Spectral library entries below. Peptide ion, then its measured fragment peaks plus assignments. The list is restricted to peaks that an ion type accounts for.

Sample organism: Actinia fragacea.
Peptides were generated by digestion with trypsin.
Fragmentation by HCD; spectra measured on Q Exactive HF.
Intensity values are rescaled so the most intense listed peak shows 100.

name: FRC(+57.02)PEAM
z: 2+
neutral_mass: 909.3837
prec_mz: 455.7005
peaks:
  102.056: 7  # imm. E
  104.053: 33  # imm. M
  120.081: 93  # imm. F
  150.059: 100  # y1
  199.108: 12  # internal-PE-CO
  221.096: 28  # y2
  227.103: 19  # internal-PE
  258.091: 4  # internal-C(+57.02)P
  287.151: 19  # b2-NH3
  298.140: 4  # internal-PEA
  304.177: 17  # b2
  345.656: 10  # b5++
  387.133: 5  # internal-C(+57.02)PE
  436.213: 8  # a3
  464.208: 36  # b3
  543.235: 6  # internal-RC(+57.02)PE
  662.307: 39  # a5
  690.303: 89  # b5
  733.345: 31  # a6
  743.328: 4  # b6-H2O
  761.340: 33  # b6
  763.329: 4  # y6
Confidence: 95%

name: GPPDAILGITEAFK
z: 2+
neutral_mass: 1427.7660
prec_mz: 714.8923
peaks:
  102.055: 7  # imm. E
  120.081: 30  # imm. F
  127.087: 100  # a2
  129.102: 14  # y1-H2O
  130.087: 12  # y1-NH3
  147.113: 19  # y1
  155.082: 70  # b2
  157.134: 22  # internal-AI-CO
  185.129: 44  # internal-AI
  201.087: 12  # internal-EA
  213.087: 7  # internal-PD
  284.124: 9  # internal-PDA
  294.181: 11  # y2
  302.135: 6  # internal-TEA
  310.140: 10  # internal-PPD
  365.218: 10  # y3
  367.160: 11  # b4
  381.176: 8  # internal-PPDA
  385.245: 6  # internal-LGIT
  397.207: 7  # internal-PDAI
  410.203: 6  # a5
  438.198: 15  # b5
  494.260: 8  # y4
  523.287: 7  # a6
  551.284: 14  # b6
  567.311: 9  # internal-PDAILG
  595.308: 18  # y5
  664.363: 7  # b7
  686.380: 16  # y13++
  708.391: 7  # y6
  765.412: 40  # y7
  878.498: 49  # y8
  991.583: 16  # y9
  1062.614: 10  # y10
  1177.640: 14  # y11
  1274.697: 83  # y12
Confidence: 99%

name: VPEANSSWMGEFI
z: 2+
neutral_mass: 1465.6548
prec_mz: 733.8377
peaks:
  102.055: 12  # imm. E
  104.053: 12  # imm. M
  120.081: 100  # imm. F
  132.102: 8  # y1
  159.077: 3  # internal-GE-CO
  159.092: 5  # imm. W
  187.072: 12  # internal-GE
  189.069: 3  # internal-MG
  197.129: 2  # b2
  227.103: 3  # internal-PE
  279.171: 35  # y2
  298.139: 4  # internal-PEA
  318.111: 4  # internal-MGE
  326.171: 2  # b3
  334.140: 3  # internal-GEF
  397.209: 2  # b4
  412.183: 8  # internal-PEAN
  499.215: 4  # internal-PEANS
  511.251: 3  # b5
  586.246: 2  # internal-PEANSS
  598.283: 3  # b6
  667.304: 4  # b7-H2O
  685.313: 4  # b7
  843.396: 4  # a8
  853.383: 4  # b8-H2O
  854.372: 3  # b8-NH3
  871.392: 9  # b8
  984.421: 2  # b9-H2O
  1002.432: 3  # b9
  1041.442: 2  # b10-H2O
  1042.431: 2  # b10-NH3
  1059.460: 6  # b10
  1170.485: 2  # b11-H2O
  1171.479: 3  # b11-NH3
  1188.495: 8  # b11
Confidence: 98%

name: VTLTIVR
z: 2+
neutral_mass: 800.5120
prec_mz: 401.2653
peaks:
  158.093: 4  # y1-NH3
  173.129: 60  # a2
  175.119: 29  # y1
  183.113: 14  # b2-H2O
  187.145: 21  # internal-TL-CO
  197.129: 6  # internal-TL-H2O
  201.124: 33  # b2
  215.139: 14  # internal-TL
  257.161: 11  # y2-NH3
  274.188: 8  # y2
  296.197: 6  # b3-H2O
  342.724: 3  # y6-H2O++
  370.245: 3  # y3-NH3
  387.272: 19  # y3
  488.319: 68  # y4
  583.394: 5  # y5-H2O
  601.404: 100  # y5
  684.441: 8  # y6-H2O
  702.451: 58  # y6
Confidence: 99%

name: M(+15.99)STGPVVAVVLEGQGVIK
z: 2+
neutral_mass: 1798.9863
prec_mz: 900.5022
peaks:
  101.072: 13  # imm. Q
  104.053: 19  # imm. M
  129.103: 26  # y1-H2O
  130.087: 20  # y1-NH3
  147.113: 36  # y1
  217.064: 15  # b2-H2O
  235.075: 52  # b2
  254.150: 13  # internal-GPV
  318.112: 13  # b3-H2O
  416.287: 17  # y4
  601.366: 38  # y6
  730.409: 32  # y7
  843.493: 44  # y8
  942.562: 51  # y9
  1041.629: 38  # y10
  1112.665: 100  # y11
  1211.734: 41  # y12
  1212.737: 44  # y12 13C
  1407.862: 29  # y14
  1408.858: 32  # y14 13C
  1464.877: 23  # y15
  1465.881: 26  # y15 13C
Confidence: 99%